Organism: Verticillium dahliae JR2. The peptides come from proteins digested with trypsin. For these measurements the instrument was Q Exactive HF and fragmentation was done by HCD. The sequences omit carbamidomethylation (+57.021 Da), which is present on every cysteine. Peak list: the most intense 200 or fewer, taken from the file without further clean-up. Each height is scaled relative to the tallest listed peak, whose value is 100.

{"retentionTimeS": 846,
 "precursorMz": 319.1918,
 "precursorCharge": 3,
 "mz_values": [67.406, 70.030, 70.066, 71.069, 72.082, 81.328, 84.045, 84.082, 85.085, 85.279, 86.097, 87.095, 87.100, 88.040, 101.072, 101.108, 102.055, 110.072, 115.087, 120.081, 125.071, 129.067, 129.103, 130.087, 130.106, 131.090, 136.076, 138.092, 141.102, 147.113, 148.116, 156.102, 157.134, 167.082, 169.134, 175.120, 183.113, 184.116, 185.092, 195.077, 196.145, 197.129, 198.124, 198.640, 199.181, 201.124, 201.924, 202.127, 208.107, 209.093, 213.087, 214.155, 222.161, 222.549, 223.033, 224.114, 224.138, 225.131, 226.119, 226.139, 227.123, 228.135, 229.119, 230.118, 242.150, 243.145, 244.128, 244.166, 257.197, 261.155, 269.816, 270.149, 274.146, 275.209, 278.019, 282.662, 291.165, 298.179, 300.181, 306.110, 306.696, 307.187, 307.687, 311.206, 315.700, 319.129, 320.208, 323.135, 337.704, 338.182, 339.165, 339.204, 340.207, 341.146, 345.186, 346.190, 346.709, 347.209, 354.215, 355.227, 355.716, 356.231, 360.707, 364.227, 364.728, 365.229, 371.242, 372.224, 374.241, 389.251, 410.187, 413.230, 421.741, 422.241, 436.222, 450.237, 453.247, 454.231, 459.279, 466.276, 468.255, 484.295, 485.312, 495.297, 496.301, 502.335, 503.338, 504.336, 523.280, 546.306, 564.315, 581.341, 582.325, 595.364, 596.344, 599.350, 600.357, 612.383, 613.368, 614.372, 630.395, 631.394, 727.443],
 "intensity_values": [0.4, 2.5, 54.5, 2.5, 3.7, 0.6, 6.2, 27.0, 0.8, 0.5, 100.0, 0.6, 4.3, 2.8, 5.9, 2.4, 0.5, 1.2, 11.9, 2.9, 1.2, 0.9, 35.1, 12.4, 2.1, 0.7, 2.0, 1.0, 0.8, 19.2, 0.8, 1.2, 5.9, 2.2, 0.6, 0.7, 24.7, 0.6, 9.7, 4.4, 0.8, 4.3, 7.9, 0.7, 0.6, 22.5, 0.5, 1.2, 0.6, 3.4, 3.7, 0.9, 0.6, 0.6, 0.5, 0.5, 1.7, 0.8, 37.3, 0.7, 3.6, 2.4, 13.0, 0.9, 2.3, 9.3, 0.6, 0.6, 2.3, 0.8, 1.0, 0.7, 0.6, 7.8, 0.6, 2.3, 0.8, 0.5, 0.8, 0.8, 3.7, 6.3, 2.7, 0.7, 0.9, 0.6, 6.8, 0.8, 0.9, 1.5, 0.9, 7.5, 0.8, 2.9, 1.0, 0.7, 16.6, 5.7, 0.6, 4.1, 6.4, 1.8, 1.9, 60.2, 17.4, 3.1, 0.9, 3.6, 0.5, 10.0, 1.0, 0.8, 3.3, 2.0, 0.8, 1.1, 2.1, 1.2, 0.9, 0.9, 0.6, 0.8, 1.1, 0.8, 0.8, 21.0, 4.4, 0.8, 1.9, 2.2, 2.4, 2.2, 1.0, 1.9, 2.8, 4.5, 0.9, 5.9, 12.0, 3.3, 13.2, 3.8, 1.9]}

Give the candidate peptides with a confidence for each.
LDPQLNKK - 99%

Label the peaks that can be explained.
- y1, 147.113
- y2, 275.209
- y3, 389.251
- y4, 502.335
- y5, 630.395
- y5(2+), 315.700
- y6, 727.443
- y6(2+), 364.227
- y7(2+), 421.741
- b2, 229.119
- b4, 454.231
- y1-18, 129.103
- y1-17, 130.087
- y2-18, 257.197
- y3-18, 371.242
- y3-17, 372.224
- y4-17, 485.312
- y5-17, 613.368
- y5-17(2+), 307.187
- y6-17(2+), 355.716
- y7-17(2+), 413.230
- b4-18, 436.222
- a2, 201.124
- a3, 298.179
- int DP-28, 185.092
- int PQ-28, 198.124
- int DP, 213.087
- int QL-28, 214.155
- int PQ, 226.119
- int LN, 228.135
- int QL, 242.150
- int NK, 243.145
- int PQL, 339.204
- int DPQ, 341.146
- int LNK, 356.231
- int PQLN, 453.247
- int PQLNK, 581.341
- imm(P), 70.066
- imm(Q-17), 84.045
- imm(K-17), 84.082
- imm(L/I), 86.097
- imm(D), 88.040
- imm(Q), 101.072
- imm(K), 101.108
- imm(P) 13C, 71.069
- imm(K-17) 13C, 85.085
- imm(L/I) 13C, 87.100
- y1-18 13C, 130.106
- y1-17 13C, 131.090
- y1 13C, 148.116
- a2 13C, 202.127
- int PQ 13C, 227.123
- y5-17(2+) 13C, 307.687
- int PQL 13C, 340.207
- y6(2+) 13C, 364.728
- y6(2+) 13C2, 365.229
- y7(2+) 13C, 422.241
- y4 13C, 503.338
- y5-17 13C, 614.372
- y5 13C, 631.394

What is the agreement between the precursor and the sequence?
+3.9 ppm, based on a calculated m/z of 319.1906.

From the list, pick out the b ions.
b2 and b4.

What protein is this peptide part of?
60S ribosomal protein L31 (BJF96_g4318, A0A2J8D9L9), residues 63 to 70.

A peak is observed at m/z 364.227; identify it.
m/z 364.227 is identified as y6(2+), representing the last 6 residues (PQLNKK), charge 2+.